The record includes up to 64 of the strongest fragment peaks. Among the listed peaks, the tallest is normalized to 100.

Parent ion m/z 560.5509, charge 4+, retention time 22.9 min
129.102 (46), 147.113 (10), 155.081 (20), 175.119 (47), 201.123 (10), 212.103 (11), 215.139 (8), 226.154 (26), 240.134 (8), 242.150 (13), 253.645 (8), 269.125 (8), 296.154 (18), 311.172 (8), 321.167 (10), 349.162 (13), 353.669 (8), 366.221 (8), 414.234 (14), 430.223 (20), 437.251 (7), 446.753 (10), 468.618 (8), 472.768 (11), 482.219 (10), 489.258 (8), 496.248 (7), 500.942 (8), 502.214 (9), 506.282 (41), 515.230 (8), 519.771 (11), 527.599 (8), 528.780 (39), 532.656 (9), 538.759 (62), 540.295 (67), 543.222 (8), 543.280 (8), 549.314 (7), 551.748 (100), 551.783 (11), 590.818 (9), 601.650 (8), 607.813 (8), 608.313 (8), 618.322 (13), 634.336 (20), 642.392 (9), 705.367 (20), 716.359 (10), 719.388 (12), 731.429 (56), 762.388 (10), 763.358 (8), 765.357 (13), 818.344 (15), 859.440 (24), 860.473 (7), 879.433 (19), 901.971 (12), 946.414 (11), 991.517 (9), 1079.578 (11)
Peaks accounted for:
175.119 → y1 +R
506.282 → y4 +PPH
253.645 → y4²⁺
731.429 → y6 +PK
366.221 → y6²⁺
1079.578 → y10
540.295 → y10²⁺
590.818 → y11²⁺ +T
634.336 → y12²⁺ +S
719.388 → y14²⁺ +GL
901.971 → y19²⁺
601.650 → y19³⁺
155.081 → b2 +PG
212.103 → b3 +G
437.251 → b5 +PK
705.367 → b9
859.440 → b11 +PG
430.223 → b11²⁺
489.258 → y4-NH3
269.125 → PGGG internal
349.162 → PGGH internal
Top hit: PGGPKPGGGPGLSTPGGHPKPPHR 99%
Modifications: none; Chemical formula: C99H155N33O27; Theoretical neutral mass: 2238.1770 Da; Precursor mass error: -1.1 ppm; Backbone bonds with an ion: 12 of 23; Source protein: Splicing factor, proline- and glutamine-rich (SFPQ, P23246); Location: 213-236; Taxon: Homo sapiens; Neutral mass: 2238.174 Da; Order not shown by the fragments: P1-G2, P4-K5, P6-G9, P15-H18, P19-K20, P21-H23

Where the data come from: The specimen is from Homo sapiens. Recorded for this sample: clinical group: histologically normal; time: fetal; material: testis; extract: basic reversed-phase peptide fractionation; method: basic reversed-phase fractionation, LTQ Orbitrap Elite; fraction: 02. The data were collected using HCD fragmentation.